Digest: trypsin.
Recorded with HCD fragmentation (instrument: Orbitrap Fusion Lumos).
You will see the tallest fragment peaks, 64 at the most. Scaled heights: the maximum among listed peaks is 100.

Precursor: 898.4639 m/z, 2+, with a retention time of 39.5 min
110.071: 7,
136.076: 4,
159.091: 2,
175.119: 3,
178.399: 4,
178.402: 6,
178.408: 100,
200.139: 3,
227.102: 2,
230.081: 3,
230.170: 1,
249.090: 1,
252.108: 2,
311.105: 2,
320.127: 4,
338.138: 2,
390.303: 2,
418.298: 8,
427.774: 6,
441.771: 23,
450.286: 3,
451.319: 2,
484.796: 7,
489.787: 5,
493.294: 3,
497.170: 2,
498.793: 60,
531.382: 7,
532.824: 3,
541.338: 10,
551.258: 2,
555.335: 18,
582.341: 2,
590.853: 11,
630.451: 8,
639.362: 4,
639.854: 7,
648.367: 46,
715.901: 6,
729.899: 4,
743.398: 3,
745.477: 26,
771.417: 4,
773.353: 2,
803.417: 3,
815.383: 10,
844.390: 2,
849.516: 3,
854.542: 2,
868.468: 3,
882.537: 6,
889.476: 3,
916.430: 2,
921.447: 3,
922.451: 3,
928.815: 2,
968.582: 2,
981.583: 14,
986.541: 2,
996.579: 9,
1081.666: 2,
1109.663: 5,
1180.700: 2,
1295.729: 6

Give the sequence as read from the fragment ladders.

Given a precursor m/z of 898.4639 and a charge of 2+, the neutral mass equals 1794.913 Da.

From a start of one proton (1.007), the b ions read from the N-terminal end:
b1 418.298: +417.291 = L/I with the terminal +304.21
b2 531.382: +113.084 = L/I
b3 630.451: +99.069 = V
b4 745.477: +115.026 = D
b5 882.537: +137.060 = H
b6 996.579: +114.042 = N
b7 1109.663: +113.084 = L/I
b8 1180.700: +71.037 = A
b9 1295.729: +115.029 = D
Final b -> MH+ less water: 482.18 = a stretch that the mass alone does not identify

Combined: [TMTpro]-LLVDHNLAD{482.18}. These steps give only the mass of each gap. Mass does not tell L from I, so L stands for either.

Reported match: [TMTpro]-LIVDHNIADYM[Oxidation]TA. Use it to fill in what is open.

482.18: YM[Oxidation]TA, 482.184 by calculation
Total: 1794.915 Da calculated, 1794.913 Da from the precursor.

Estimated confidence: secure
Fragment ions: 110.071 (Imm-H) | 136.076 (Imm-Y) | 249.090 (internal M[Oxidation]T) | 252.108 (internal HN) | 311.105 (internal YM[Oxidation]) | 320.127 (y3-H2O) | 338.138 (y3) | 390.303 (a1) | 418.298 (b1) | 489.787 (b6-H2O²⁺) | 497.170 (internal ADYM[Oxidation]) | 498.793 (b6²⁺) | 531.382 (b2) | 555.335 (b7²⁺) | 582.341 (b8-NH3²⁺) | 590.853 (b8²⁺) | 630.451 (b3) | 639.362 (b9-H2O²⁺) | 639.854 (b9-NH3²⁺) | 648.367 (b9²⁺) | 729.899 (b10²⁺) | 745.477 (b4) | 803.417 (b11²⁺) | 854.542 (a5) | 882.537 (b5) | 968.582 (a6) | 996.579 (b6) | 1081.666 (a7) | 1109.663 (b7) | 1180.700 (b8) | 1295.729 (b9)